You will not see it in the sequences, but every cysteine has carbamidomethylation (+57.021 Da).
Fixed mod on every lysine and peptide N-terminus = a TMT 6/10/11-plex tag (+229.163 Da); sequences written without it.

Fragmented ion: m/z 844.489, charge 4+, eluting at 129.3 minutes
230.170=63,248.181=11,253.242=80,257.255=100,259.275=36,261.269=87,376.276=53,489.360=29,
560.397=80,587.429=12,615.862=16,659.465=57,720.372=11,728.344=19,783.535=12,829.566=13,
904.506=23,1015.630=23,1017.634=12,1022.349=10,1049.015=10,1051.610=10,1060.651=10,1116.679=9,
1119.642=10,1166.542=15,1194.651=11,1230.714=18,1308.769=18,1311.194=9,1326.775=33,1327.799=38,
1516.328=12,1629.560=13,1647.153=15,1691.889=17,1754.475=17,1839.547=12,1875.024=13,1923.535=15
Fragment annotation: 376.28 is y1 +K; 489.36 is y2 +I; 560.40 is y3 +A; 659.47 is y4 +V; 829.57 is y6 +AV; 1015.63 is y8 +AD; 1326.78 is y11 +PVD; 587.43 is b1 +K; 1116.68 is b8; 1230.71 is b9 +N; 615.86 is b9^2; 1691.89 is b13; 1308.77 is y11-H2O; 720.37 is CMAK internal; 230.17 is whole tag
Peptide call: KLGSGASGNVCMAKPVDADAVVAIK (0.90)
Mods: only the fixed ones | Molecular formula: C136[13C]16H260N34[15N]4O42S2 | Calculated monoisotopic mass: 3373.9237 Da | Explained intensity: 43% | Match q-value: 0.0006 | From protein: non-specific serine/threonine protein kinase (MGAL_10B094102, A0A8B6HFZ0) | Order not shown by the fragments: L2-G8, V10-A13, P15-D17, A18-D19, A20-V21

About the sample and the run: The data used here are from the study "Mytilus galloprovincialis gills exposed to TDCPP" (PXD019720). The sample was obtained from Mytilus galloprovincialis. Sample details: run type: fraction series; material: gills; mixed conditions: control, solvent control (acetone) and TDCPP 10 µg/L at 7 and 28 days; extract: high pH reversed-phase peptide fraction; fraction: fraction 7. Protease: trypsin. Recorded on LTQ Orbitrap Elite.